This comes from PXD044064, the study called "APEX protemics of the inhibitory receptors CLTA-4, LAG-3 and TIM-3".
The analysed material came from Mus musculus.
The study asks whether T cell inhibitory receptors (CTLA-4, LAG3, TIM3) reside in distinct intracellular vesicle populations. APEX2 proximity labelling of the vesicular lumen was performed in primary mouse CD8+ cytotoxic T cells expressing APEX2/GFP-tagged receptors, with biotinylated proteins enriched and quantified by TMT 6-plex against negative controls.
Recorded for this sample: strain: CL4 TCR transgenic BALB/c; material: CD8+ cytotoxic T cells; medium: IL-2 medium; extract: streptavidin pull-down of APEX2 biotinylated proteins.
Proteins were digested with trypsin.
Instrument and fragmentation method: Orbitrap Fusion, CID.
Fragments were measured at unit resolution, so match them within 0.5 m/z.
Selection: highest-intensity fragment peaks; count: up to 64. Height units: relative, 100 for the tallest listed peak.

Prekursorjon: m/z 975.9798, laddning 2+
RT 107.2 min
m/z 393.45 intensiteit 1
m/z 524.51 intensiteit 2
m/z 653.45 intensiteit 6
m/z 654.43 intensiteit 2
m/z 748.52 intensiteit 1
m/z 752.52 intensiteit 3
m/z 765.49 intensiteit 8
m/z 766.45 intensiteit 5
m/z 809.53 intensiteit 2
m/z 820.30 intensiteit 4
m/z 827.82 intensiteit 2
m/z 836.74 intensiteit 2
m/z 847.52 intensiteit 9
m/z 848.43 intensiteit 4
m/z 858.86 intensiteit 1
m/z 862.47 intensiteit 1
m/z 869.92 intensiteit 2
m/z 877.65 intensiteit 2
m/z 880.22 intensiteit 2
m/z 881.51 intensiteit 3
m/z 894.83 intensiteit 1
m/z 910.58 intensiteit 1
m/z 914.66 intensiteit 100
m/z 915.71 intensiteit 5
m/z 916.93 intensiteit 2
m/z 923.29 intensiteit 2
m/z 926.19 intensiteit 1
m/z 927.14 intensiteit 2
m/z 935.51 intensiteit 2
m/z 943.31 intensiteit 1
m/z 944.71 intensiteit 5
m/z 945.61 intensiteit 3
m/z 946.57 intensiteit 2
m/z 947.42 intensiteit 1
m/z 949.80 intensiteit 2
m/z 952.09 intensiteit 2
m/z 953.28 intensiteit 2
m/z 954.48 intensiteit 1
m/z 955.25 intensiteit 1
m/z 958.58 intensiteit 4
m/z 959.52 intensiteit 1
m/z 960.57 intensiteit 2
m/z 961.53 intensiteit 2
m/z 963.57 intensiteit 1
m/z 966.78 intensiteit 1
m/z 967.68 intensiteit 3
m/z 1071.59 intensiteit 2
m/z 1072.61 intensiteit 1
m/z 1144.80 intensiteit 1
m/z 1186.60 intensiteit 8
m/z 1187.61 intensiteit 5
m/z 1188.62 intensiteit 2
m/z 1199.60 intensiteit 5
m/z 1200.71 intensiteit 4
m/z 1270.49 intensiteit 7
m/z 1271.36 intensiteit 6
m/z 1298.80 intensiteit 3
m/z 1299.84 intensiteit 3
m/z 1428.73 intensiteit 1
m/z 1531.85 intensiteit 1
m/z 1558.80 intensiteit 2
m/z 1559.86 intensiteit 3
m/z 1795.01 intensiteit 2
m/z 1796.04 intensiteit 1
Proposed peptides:
- (+229.16)-YMEVGYVDNTEFVR (good, 90%)
Modified residues: a TMT 6/10/11-plex tag on the N-terminus | Precursor mass error: +2.8 ppm | Bonds covered: 5 of 13 | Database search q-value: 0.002 | Stretches of unproven order: Y1-E3, Y6-V7, N9-R14
Peak assignments: b3 = 653.45 | b3 13C = 654.43 | b4 = 752.52 | y6 = 765.49 | y6 13C = 766.45 | b5 = 809.53 | a6 = 944.71 | b7 = 1071.59 | b7 13C = 1072.61 | b8 = 1186.60 | b8 13C = 1187.61 | y10 = 1199.60 | y10 13C = 1200.71 | y11 = 1298.80